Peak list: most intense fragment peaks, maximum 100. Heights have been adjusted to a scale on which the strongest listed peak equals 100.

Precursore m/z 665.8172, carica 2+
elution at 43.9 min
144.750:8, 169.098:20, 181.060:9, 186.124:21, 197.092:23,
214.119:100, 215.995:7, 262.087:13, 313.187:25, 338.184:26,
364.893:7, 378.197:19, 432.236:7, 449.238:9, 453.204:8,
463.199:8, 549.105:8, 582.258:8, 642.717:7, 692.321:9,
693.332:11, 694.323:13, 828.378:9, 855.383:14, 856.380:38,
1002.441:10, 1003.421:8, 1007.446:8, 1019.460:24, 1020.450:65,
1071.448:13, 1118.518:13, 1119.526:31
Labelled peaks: 378.197 y4; 449.238 y5; 692.321 y7; 855.383 y8; 214.119 b2; 313.187 b3; 197.092 b2-NH3; 186.124 a2
Best candidate: VNVYYNEASGSK [high, 99%]
Mods: none
Elemental formula: C58H87N15O21
Theoretical neutral mass: 1329.6201 Da
Bond coverage: 6 of 11
Protein match: Tubulin beta chain (RvY_09966-1, A0A1D1VIZ5)
Location: 47-58
Residues whose order the peaks leave open: V1-N2, N6-E7, S9-K12

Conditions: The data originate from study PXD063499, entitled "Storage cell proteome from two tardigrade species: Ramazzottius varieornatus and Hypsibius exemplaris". Species in the dataset: Ramazzottius varieornatus and Hypsibius exemplaris. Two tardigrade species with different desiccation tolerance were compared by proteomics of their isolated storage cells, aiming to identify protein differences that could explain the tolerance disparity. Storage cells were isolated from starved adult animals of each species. Recorded for this sample: material: storage cells; treatment: starved 48 h. The proteins had been digested by trypsin. Instrument: Orbitrap Exploris 480, HCD.